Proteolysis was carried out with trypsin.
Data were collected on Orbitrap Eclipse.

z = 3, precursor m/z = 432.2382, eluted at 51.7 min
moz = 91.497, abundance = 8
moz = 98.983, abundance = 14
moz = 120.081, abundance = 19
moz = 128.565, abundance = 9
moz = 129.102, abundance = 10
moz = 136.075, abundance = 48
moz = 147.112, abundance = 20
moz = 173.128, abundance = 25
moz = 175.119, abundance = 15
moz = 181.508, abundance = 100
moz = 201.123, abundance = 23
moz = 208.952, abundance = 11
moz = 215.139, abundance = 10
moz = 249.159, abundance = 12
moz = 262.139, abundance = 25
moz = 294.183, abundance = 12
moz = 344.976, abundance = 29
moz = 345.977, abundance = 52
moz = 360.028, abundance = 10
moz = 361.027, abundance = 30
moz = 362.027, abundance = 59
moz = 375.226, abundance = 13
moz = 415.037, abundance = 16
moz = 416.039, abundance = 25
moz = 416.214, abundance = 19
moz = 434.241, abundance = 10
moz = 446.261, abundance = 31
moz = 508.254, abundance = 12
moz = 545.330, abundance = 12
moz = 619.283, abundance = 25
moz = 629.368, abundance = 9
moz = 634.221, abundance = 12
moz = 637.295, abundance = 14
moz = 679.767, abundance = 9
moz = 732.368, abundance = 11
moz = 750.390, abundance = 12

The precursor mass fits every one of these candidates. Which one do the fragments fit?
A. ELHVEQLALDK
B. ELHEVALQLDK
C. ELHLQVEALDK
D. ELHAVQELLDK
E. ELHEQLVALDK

E.

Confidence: very high
Peak identities:
y1-H2O	129.102
y1	147.112
a2	215.139
y2	262.139
y3	375.226
b7-H2O++	416.214
y4	446.261
int LHEQ	508.254
y5	545.330
b5-H2O	619.283
b5	637.295
b6-H2O	732.368
b6	750.390